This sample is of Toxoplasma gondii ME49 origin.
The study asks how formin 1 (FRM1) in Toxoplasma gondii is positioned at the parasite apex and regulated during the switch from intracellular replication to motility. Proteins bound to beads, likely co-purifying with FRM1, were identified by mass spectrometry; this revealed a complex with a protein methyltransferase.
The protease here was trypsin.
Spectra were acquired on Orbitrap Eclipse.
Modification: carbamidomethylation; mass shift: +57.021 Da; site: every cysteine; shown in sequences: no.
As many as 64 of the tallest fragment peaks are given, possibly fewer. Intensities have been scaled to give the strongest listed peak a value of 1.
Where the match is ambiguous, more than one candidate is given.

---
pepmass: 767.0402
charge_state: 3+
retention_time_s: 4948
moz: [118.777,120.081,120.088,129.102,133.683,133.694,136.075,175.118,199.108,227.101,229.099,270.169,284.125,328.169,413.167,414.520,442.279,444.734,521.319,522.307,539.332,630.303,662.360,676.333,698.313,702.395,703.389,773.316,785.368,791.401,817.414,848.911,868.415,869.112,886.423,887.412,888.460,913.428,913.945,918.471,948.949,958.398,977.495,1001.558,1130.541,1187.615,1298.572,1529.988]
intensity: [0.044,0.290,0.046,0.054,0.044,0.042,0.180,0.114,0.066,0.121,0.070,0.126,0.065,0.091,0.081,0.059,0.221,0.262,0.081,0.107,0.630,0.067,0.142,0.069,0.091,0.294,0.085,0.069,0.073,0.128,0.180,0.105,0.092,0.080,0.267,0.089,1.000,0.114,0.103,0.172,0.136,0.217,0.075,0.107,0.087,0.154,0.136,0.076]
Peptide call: VDKDAEDLPEGELPETSWLR (strong, 90%)
Calculated mass: 2298.1016 Da
Error: -1.2 ppm
Backbone bonds with an ion: 9 of 19
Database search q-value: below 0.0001
From protein: Preprotein translocase subunit Sec66 (TGME49_224960, S8F0K5)
Peak identities:
ion	m/z
y_7	888.460
b_8	886.423
y_7++	444.734
y_10	1187.615
y_5	662.360
b_12	1298.572
y_6	791.401
y_1	175.118
b_17++	913.428
y_8	1001.558
b_8-H2O	868.415
int(PEGE)	413.167
b_7	773.316
int(PEG)	284.125